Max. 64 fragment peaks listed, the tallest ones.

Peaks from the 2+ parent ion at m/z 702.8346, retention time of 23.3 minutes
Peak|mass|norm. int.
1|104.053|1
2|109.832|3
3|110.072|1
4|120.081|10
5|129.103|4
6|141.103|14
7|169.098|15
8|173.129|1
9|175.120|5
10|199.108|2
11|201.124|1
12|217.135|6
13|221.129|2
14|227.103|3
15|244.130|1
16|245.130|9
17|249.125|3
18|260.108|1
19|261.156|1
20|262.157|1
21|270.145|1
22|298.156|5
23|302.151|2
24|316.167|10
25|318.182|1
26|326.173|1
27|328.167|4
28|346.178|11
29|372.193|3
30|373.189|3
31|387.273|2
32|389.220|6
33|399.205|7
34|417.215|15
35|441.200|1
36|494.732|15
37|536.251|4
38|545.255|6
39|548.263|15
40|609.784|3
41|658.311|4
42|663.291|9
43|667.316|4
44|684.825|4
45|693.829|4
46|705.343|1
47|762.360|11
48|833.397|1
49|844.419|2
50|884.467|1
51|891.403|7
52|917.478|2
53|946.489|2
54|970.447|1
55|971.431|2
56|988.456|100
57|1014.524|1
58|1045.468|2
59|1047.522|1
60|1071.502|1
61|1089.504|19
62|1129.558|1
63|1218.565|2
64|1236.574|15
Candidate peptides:
#1 APFTPEVDGNMAR | 0.99
Monoisotopic mass: 1403.6503 Da
Backbone bonds with an ion: 9 of 12
From protein: Glyceraldehyde-3-phosphate dehydrogenase (gap-1, Q72EL3)
Residues: 57-69
Order not fixed by the main ion series: G9-A12
Matched peaks: immonium M = 104.05; immonium F = 120.08; a2 = 141.10; b2 = 169.10; y1 = 175.12; int TP = 199.11; int PF-CO = 217.14; int FT-CO = 221.13; int PE = 227.10; int PF = 245.13; int FT = 249.13; b3-H2O = 298.16; b3 = 316.17; int PEV = 326.17; int PFT-H2O = 328.17; int PFT = 346.18; a4 = 389.22; b4-H2O = 399.21; b4 = 417.22; int PEVD = 441.20; y9^2 = 494.73; y10-H2O^2 = 536.25; y10^2 = 545.26; y5 = 548.26; y11-H2O^2 = 609.78; y12-H2O^2 = 658.31; y6 = 663.29; y12^2 = 667.32; p-H2O^2 = 693.83; y7 = 762.36; y8 = 891.40; y9-H2O = 970.45; y9-NH3 = 971.43; y9 = 988.46; y10-H2O = 1071.50; y10 = 1089.50; y11-H2O = 1218.57; y11 = 1236.57

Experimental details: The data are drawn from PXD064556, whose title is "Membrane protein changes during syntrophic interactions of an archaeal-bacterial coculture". Species listed for the study: Nitratidesulfovibrio vulgaris str. Hildenborough and Methanococcus maripaludis S2. Recorded for this sample: material: whole cells; medium: CCMA medium, anaerobic, 37 °C; time: stationary phase. Proteolysis was carried out with trypsin. Which instrument and fragmentation? Orbitrap Exploris 480 and HCD.